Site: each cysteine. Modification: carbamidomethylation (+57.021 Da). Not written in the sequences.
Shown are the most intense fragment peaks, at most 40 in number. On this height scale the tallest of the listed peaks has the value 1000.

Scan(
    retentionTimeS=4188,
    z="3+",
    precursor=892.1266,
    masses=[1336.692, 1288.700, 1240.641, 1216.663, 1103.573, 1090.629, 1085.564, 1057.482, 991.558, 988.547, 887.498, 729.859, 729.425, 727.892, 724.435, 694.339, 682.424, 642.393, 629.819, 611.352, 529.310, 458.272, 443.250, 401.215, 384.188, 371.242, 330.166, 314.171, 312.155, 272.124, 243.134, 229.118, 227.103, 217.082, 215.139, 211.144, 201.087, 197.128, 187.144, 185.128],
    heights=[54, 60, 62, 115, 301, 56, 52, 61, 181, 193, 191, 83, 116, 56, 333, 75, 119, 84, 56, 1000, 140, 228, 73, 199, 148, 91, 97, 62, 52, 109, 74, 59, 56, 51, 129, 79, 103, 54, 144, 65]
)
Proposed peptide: QW[+31.9898]EDKIIELAEALDTYIPLPER (prob. 0.35)
Neutral mass: 2673.358 Da
Fragment ions:
int. LA 185.128
int. AE 201.087
int. IP 211.144
int. IE-CO 215.139
int. DT 217.082
int. PE 227.103
int. LD 229.118
int. IE 243.134
int. AEA 272.124
int. LDT-H2O 312.155
int. ELA 314.171
int. LDT 330.166
y3-NH3 384.188
y3 401.215
y5 611.352
b10++ 629.819
b11++ 694.339
y6 724.435
b12++ 729.859
y7 887.498
y8 988.547
b8-NH3 1057.482
y9-H2O 1085.564
y9 1103.573
y10 1216.663

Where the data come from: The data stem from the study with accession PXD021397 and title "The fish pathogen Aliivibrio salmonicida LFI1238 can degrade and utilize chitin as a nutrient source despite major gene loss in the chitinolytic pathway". Organism(s): Aliivibrio salmonicida LFI1238. Recorded for this sample: strain: LFI1238; medium: minimal medium with 1% beta-chitin as sole carbon source; time: mid-exponential phase. Digestion enzyme: trypsin. Setup: Q Exactive, HCD.